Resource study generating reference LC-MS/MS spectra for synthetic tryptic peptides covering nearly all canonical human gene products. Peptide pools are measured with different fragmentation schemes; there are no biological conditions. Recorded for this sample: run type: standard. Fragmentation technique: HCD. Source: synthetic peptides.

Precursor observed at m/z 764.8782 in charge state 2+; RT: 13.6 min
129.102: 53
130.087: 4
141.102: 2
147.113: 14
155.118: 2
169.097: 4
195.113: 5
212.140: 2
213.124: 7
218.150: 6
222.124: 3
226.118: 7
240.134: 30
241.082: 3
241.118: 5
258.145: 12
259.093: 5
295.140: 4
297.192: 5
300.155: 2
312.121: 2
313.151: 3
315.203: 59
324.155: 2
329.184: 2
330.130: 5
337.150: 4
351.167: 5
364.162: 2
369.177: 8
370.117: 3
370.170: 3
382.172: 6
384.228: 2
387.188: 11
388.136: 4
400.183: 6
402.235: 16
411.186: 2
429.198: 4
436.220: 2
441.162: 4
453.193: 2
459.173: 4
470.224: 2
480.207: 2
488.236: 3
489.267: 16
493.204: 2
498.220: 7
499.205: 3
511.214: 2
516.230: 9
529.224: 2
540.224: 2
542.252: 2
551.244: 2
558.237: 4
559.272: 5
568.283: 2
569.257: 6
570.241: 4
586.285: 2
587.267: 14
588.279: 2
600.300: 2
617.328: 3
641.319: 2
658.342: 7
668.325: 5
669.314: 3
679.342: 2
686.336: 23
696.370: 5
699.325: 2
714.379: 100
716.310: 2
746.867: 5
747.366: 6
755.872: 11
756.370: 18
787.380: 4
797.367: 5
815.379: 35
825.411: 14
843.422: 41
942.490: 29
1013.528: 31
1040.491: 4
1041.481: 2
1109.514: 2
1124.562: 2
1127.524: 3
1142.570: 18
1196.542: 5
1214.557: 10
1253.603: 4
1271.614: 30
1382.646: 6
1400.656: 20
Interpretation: KEEEAVEPQSSPAK, 99%
PTMs: none; Chemical formula: C64H105N17O26; Precursor error: +0.1 ppm; Bond coverage: 13 of 13; Order not fixed by the main ion series: none
Identified fragments:
y7 714.379
y3 315.203
y1-H2O 129.102
y8 843.422
b7 815.379
y10 1013.528
y12 1271.614
b2-H2O 240.134
y9 942.490
b6 686.336
y13 1400.656
precursor-NH3++ 756.370
y11 1142.570
y4 402.235
y5 489.267
b5 587.267
y8-H2O 825.411
y1 147.113
b2 258.145
precursor-H2O++ 755.872
b3 387.188
b11 1214.557
b4 516.230
b3-H2O 369.177
b4-H2O 498.220
a6 658.342
int PQ 226.118
b13 1382.646
y2 218.150
b5-H2O 569.257
int PQSS 400.183
y7-H2O 696.370
b7-H2O 797.367
int EEA 330.130
b2-NH3 241.118
b11-H2O 1196.542
int EE 259.093
a5 559.272
b6-H2O 668.325
y3-H2O 297.192
int PA 169.097
y1-NH3 130.087
b9 1040.491
y12-H2O 1253.603
int PQS-H2O 295.140
int EEAV 429.198
int EEE 388.136
b5-NH3 570.241
a7 787.380
int EEEA 459.173
int EE-H2O 241.082
b6-NH3 669.314
a4 488.236
y6 617.328
int PQS 313.151
b10 1127.524
b4-NH3 499.205
y11-H2O 1124.562
int EEA-H2O 312.121
int EAV 300.155
y6-NH3 600.300
int PA-CO 141.102
b10-H2O 1109.514
y4-H2O 384.228